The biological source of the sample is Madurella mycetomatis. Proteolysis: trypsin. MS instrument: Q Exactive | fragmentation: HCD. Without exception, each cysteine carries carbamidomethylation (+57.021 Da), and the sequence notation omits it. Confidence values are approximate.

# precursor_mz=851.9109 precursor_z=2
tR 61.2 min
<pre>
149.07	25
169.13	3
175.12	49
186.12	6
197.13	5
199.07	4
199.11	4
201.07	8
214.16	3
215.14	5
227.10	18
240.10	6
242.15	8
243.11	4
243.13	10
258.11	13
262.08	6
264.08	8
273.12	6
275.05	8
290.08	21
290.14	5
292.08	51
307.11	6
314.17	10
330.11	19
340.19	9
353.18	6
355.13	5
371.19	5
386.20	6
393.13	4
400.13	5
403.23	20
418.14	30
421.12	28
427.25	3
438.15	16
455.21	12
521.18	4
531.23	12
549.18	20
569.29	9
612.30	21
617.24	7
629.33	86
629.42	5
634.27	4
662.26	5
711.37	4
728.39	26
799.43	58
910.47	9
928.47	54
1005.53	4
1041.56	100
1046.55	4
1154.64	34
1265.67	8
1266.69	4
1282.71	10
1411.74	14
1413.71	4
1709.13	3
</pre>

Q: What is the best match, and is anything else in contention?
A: MCEQILEAVPEIDR (high)

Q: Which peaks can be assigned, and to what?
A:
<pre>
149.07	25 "none"
169.13	3 "int. VP-CO"
175.12	49 "y1"
186.12	6 "none"
197.13	5 "int. VP"
199.07	4 "none"
199.11	4 "int. PE-CO"
201.07	8 "none"
214.16	3 "int. QI-CO"
215.14	5 "int. LE-CO"
227.10	18 "int. PE"
240.10	6 "int. EQ-H2O"
242.15	8 "int. QI"
243.11	4 "none"
243.13	10 "int. LE"
258.11	13 "int. EQ"
262.08	6 "int. CE-CO"
264.08	8 "a2"
273.12	6 "y2-NH3"
275.05	8 "none"
290.08	21 "int. CE"
290.14	5 "y2"
292.08	51 "b2"
307.11	6 "none"
314.17	10 "int. LEA"
330.11	19 "none"
340.19	9 "int. PEI"
353.18	6 "int. EQI-H2O"
355.13	5 "none"
371.19	5 "int. EQI"
386.20	6 "y3-NH3"
393.13	4 "a3"
400.13	5 "int. CEQ-H2O"
403.23	20 "y3"
418.14	30 "int. CEQ"
421.12	28 "b3"
427.25	3 "int. ILEA"
438.15	16 "none"
455.21	12 "int. PEID"
521.18	4 "a4"
531.23	12 "none"
549.18	20 "b4"
569.29	9 "none"
612.30	21 "y5-NH3"
617.24	7 "none"
629.33	86 "y5"
629.42	5 "none"
634.27	4 "a5"
662.26	5 "b5"
711.37	4 "y6-NH3"
728.39	26 "y6"
799.43	58 "y7"
910.47	9 "y8-H2O"
928.47	54 "y8"
1005.53	4 "none"
1041.56	100 "y9"
1046.55	4 "none"
1154.64	34 "y10"
1265.67	8 "y11-NH3"
1266.69	4 "none"
1282.71	10 "y11"
1411.74	14 "y12"
1413.71	4 "none"
1709.13	3 "none"
</pre>